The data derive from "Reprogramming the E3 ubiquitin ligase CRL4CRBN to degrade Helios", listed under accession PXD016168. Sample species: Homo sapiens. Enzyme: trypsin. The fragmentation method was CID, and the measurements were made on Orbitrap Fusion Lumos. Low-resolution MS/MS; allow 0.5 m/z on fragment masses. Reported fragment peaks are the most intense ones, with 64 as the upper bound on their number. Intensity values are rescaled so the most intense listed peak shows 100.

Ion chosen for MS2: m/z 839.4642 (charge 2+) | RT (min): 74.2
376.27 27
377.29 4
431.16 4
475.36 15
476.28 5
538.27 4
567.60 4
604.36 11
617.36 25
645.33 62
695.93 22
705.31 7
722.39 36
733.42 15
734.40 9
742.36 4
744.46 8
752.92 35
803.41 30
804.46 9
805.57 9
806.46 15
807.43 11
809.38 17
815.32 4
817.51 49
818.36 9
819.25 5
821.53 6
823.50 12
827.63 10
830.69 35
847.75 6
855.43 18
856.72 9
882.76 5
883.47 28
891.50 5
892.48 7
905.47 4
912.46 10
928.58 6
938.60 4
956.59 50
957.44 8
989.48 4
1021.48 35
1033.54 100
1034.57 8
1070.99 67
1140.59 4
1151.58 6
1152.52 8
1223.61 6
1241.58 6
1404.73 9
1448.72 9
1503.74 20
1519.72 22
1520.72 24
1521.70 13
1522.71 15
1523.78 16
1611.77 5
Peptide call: [Acetyl]-MNK[TMT6plex]PITPSTYVR
Probability correct: 0.99
Formula: C72[13C]4H125N18[15N]O21S; Share of listed intensity explained: 47%; Taxon: Homo sapiens; Observed mass: 1676.914 Da
Explained peaks: 538.27 y4, 617.36 a3, 645.33 b3, 695.93 y10^2, 705.31 y6-NH3, 722.39 y6, 742.36 b4, 752.92 y11^2, 806.46 y7-NH3, 823.50 y7, 830.69 prec-H2O^2, 855.43 b5, 928.58 a6, 938.60 b6-H2O, 956.59 b6, 957.44 b6 iso1, 1033.54 y9, 1034.57 y9 iso1, 1140.59 b8, 1223.61 b9-H2O, 1241.58 b9, 1404.73 b10, 1503.74 b11